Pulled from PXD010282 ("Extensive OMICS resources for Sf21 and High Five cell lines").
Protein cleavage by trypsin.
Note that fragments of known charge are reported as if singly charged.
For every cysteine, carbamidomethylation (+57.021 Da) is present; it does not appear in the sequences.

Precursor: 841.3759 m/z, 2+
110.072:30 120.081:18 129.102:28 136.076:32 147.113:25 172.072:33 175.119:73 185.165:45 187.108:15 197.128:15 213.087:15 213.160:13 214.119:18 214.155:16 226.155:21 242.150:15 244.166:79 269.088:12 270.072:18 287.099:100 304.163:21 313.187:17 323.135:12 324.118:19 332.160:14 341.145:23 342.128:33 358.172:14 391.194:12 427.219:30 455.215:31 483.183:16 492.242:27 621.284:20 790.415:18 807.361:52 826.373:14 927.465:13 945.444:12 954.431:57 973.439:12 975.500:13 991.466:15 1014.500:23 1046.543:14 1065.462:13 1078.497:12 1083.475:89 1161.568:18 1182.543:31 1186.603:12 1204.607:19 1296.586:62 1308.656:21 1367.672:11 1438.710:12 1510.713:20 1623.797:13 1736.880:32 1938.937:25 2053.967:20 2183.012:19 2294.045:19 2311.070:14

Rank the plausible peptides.
GNDVNVEFWETSER (almost certain, 99%)

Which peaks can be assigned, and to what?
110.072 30 ?
120.081 18 immonium F
129.102 28 ?
136.076 32 ?
147.113 25 ?
172.072 33 b(2)
175.119 73 y(1)
185.165 45 ?
187.108 15 ?
197.128 15 ?
213.087 15 ?
213.160 13 ?
214.119 18 internal-VN
214.155 16 ?
226.155 21 ?
242.150 15 ?
244.166 79 ?
269.088 12 b(3)-H2O
270.072 18 b(3)-NH3
287.099 100 b(3)
304.163 21 y(2)
313.187 17 internal-VNV
323.135 12 ?
324.118 19 ?
332.160 14 ?
341.145 23 ?
342.128 33 ?
358.172 14 ?
391.194 12 y(3)
427.219 30 ?
455.215 31 ?
483.183 16 b(5)-NH3
492.242 27 y(4)
621.284 20 y(5)
790.415 18 ?
807.361 52 y(6)
826.373 14 ?
927.465 13 ?
945.444 12 ?
954.431 57 y(7)
973.439 12 ?
975.500 13 ?
991.466 15 ?
1014.500 23 ?
1046.543 14 ?
1065.462 13 y(8)-H2O
1078.497 12 ?
1083.475 89 y(8)
1161.568 18 ?
1182.543 31 y(9)
1186.603 12 ?
1204.607 19 ?
1296.586 62 y(10)
1308.656 21 ?
1367.672 11 ?
1438.710 12 ?
1510.713 20 ?
1623.797 13 ?
1736.880 32 ?
1938.937 25 ?
2053.967 20 ?
2183.012 19 ?
2294.045 19 ?
2311.070 14 ?

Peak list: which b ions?
b2 and b3.

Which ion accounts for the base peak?
The m/z 287.099 peak is b(3), meaning the first 3 residues (GND), charge 1+.

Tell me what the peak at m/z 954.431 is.
That peak, m/z 954.431, is y(7): the last 7 residues (FWETSER), charge 1+.